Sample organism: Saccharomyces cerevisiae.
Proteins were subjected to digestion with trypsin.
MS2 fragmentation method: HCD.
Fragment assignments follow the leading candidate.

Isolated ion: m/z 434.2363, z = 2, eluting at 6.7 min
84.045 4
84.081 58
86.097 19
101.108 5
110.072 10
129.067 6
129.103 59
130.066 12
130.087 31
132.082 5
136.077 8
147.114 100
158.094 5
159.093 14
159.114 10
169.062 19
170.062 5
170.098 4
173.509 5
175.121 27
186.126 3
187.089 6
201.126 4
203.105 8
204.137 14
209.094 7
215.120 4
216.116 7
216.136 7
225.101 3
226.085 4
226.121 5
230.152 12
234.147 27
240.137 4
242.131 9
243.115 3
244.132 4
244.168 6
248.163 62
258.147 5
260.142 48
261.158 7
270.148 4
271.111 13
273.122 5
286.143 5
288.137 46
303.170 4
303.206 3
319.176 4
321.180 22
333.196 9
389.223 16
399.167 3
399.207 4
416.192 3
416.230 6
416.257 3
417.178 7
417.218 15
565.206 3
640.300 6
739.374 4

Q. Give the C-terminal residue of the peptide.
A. Lysine (K).

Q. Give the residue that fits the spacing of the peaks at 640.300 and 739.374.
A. Delta = 99.074; match: valine (V) (residue mass 99.068).

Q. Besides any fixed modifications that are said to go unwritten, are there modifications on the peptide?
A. The answer is no.

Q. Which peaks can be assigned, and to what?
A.
| m/z | ion |
|---|---|
| 147.114 | y1 |
| 640.300 | y5 |
| 739.374 | y6 |
| 129.103 | y1-H2O |
| 130.087 | y1-NH3 |
| 258.147 | y2-NH3 |
| 101.108 | a1 |
| 84.045 | immonium Q-NH3 |
| 84.081 | immonium K-NH3 |
| 136.077 | immonium Y |

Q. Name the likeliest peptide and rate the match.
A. KVSDYQK
Match confidence: 0.90